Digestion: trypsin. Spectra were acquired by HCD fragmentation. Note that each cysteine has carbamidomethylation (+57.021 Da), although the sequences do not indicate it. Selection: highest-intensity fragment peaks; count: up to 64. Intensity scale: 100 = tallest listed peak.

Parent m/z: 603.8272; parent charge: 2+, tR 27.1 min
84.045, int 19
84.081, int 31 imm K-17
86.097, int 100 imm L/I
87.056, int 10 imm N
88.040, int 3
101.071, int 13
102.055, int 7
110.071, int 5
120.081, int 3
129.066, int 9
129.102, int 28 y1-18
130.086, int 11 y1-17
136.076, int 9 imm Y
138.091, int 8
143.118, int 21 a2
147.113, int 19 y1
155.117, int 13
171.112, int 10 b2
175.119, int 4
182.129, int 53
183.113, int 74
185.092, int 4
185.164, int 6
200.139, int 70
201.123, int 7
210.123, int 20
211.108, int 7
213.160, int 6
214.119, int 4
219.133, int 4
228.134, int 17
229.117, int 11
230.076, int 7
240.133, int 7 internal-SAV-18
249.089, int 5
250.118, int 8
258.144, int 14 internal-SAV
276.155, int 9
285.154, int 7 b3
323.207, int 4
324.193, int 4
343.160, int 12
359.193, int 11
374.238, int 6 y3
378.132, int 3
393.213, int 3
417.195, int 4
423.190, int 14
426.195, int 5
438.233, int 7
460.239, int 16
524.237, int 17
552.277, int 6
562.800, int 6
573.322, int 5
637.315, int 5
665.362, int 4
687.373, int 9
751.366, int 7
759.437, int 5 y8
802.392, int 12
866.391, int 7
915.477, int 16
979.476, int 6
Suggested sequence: AVNYGASAVNLK - high, 90%
Chemical formula: C53H87N15O17; Calculated mass: 1205.6404 Da; Bonds covered: 5 of 11; Stretches of unproven order: A1-V2, G5-V9, N10-L11
Probable second peptide in the scan: QVLDNLTM(+15.99)EK (2+), giving b2 228.134, y2 276.155, y3 423.190, y4 524.237, y6 751.366, y7 866.391, y8 979.476